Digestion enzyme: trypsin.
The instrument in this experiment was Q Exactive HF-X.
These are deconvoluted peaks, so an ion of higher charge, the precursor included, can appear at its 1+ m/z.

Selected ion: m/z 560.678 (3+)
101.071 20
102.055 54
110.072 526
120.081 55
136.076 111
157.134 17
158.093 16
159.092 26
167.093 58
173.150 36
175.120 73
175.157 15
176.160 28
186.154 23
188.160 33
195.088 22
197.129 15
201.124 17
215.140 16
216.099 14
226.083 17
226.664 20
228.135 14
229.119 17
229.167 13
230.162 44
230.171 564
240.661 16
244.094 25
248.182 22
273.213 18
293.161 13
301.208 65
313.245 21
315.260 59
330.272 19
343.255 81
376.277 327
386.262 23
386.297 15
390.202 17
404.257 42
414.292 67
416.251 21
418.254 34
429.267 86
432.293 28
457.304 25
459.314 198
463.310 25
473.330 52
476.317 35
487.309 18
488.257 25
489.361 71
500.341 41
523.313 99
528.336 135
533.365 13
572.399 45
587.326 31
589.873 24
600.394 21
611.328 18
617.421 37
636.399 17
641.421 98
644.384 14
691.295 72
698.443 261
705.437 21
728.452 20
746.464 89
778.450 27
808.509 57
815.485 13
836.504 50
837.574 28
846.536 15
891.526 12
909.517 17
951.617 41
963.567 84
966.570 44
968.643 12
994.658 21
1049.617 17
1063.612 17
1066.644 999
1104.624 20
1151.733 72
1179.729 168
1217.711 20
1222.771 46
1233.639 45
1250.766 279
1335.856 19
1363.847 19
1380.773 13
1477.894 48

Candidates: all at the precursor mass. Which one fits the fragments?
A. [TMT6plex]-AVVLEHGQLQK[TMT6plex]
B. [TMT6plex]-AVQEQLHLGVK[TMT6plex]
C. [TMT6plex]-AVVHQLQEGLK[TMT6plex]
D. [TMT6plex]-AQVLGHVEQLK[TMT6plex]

D = [TMT6plex]-AQVLGHVEQLK[TMT6plex]. Ion matches (b and y): 4 for A, 3 for B, 4 for C and 11 for D.

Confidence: firm, 99%
Identified fragments: 101.071 imm. Q | 102.055 imm. E | 110.072 imm. H | 230.171 cleaved tag | 273.213 a1 | 301.208 b1 | 376.277 y1 | 418.254 b6(2+) | 429.267 b2 | 489.361 y2 | 500.341 a3 | 528.336 b3 | 600.394 y3-NH3 | 617.421 y3 | 641.421 b4 | 698.443 b5 | 728.452 y4-H2O | 746.464 y4 | 1063.612 b8